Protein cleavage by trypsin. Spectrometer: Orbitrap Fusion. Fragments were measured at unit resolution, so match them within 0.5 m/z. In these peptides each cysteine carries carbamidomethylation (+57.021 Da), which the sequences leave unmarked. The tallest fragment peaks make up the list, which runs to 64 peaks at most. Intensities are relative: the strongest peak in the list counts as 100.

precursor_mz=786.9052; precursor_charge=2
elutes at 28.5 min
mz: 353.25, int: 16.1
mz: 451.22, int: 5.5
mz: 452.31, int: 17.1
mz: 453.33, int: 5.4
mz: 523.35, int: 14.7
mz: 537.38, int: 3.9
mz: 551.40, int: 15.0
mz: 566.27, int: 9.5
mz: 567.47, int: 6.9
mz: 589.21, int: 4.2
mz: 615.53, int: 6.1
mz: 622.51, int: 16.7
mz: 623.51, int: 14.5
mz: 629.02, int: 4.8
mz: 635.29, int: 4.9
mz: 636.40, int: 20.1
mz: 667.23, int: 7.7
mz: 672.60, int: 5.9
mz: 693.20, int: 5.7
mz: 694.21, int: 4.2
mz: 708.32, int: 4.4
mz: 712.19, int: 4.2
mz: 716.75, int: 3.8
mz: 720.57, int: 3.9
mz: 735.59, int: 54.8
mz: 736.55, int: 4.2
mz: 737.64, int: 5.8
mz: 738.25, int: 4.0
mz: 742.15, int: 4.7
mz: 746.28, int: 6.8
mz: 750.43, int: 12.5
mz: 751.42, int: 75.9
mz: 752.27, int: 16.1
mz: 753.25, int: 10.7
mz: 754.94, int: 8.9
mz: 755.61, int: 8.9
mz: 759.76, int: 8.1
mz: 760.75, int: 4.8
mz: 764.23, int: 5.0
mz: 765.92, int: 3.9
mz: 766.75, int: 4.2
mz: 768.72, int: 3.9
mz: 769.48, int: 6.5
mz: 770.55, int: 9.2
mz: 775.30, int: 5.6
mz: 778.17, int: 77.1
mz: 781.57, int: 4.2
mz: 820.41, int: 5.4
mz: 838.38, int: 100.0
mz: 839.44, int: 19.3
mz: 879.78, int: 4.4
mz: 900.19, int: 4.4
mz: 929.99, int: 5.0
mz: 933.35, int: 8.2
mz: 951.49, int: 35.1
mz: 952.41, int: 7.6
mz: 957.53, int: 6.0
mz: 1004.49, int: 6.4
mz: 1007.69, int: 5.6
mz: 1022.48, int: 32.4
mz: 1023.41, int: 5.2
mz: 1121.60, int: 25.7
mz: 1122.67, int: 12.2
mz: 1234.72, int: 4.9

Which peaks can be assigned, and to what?
- 451.22: y3 +EM[Oxidation]R
- 566.27: y4 +D
- 667.23: y5 +T
- 838.38: y7 +GN
- 951.49: y8 +L
- 1022.48: y9 +A
- 1121.60: y10 +V
- 452.31: b5
- 551.40: b6 +V
- 622.51: b7 +A
- 735.59: b8 +L
- 1007.69: b11 +GNT
- 1122.67: b12 +D
- 820.41: y7-H2O
- 1004.49: y9-H2O
- 523.35: a6
- 778.17: precursor-H2O 2+
- 453.33: b5 iso1
- 736.55: b8 iso1
- 839.44: y7 iso1
- 952.41: y8 iso1
- 1023.41: y9 iso1

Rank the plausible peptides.
VPAAIVALGNTDEM[Oxidation]R 0.99

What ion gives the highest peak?
mz=838.38; ion=y7; description=the last 7 residues (GNTDEMR), charge 1+

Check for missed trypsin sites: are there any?
Missed cleavages: none.

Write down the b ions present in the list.
b5, b6, b7, b8, b11 and b12.

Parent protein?
Nitroreductase family protein (B2M23_16820, A0AAC9QWV9), residues 69 to 83 (other genes whose proteins hold it: 1).